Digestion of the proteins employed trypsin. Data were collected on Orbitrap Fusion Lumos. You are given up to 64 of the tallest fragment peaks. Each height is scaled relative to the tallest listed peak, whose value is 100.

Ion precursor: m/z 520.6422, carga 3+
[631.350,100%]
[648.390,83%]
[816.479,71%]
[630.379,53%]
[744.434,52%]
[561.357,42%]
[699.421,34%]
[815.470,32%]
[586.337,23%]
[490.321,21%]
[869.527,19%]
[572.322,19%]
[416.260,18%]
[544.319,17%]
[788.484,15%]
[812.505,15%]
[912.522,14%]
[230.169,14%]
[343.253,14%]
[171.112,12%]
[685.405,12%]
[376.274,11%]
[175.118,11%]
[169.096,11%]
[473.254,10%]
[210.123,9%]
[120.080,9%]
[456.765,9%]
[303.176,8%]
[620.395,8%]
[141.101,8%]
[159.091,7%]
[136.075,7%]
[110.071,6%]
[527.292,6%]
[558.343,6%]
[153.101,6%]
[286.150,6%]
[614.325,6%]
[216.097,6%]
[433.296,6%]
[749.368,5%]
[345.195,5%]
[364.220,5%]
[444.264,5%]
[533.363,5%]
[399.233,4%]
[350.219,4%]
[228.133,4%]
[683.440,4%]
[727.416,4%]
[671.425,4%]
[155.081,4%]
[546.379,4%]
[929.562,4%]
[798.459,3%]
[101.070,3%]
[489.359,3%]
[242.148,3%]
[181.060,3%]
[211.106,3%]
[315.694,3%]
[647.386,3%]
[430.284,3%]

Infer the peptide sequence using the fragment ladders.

With a charge of 3+, the precursor at m/z 520.6422 amounts to 1558.905 Da as a neutral molecule.

y ions read from the C-terminal end; the starting point is water plus a proton (19.018):
y1 175.118: +156.100 = R
y2 303.176: +128.058 = Q
y3 416.260: +113.084 = L/I
y4 544.319: +128.059 = Q
y5 631.350: +87.031 = S
y6 744.434: +113.084 = L/I
y7 815.470: +71.036 = A
y8 912.522: +97.052 = P
Subtracting the last y ion from MH+: 647.39 = residues not identified by this step

b series, read from the N-terminus, starting from a proton (1.007):
b1 343.253: +342.246 = L/I with the terminal +229.16
b2 490.321: +147.068 = F
b3 561.357: +71.036 = A
b4 648.390: +87.033 = S
b6 816.479: +168.089 = a gap that may be A + P (this step gives no order)
b7 929.562: +113.083 = L/I

Result: (tmt)-LFASPAISQLQR, 1558.903 Da (calculated). The steps do not tell L from I, so the letters chosen there are not shown by the ladders.

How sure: secure
Peak labels: y1 +R (175.118), y2 +Q (303.176), y3 +L (416.260), y4 +Q (544.319), y5 +S (631.350), y6 +I (744.434), y7 +A (815.470), y8 +P (912.522), y8²⁺ (456.765), b1 +(tmt)-L (343.253), b2 +F (490.321), b3 +A (561.357), b4 +S (648.390), b6 +PA (816.479), b7 +I (929.562), y2-NH3 (286.150), y3-NH3 (399.233), y4-NH3 (527.292), y5-NH3 (614.325), b4-H2O (630.379), a3 (533.363), a4 (620.395), a6 (788.484), internal-PA-CO (141.101), internal-PA (169.096), internal-SQ (216.097), internal-QL (242.148), Imm-Q (101.070), Imm-F (120.080), tag ion (230.169)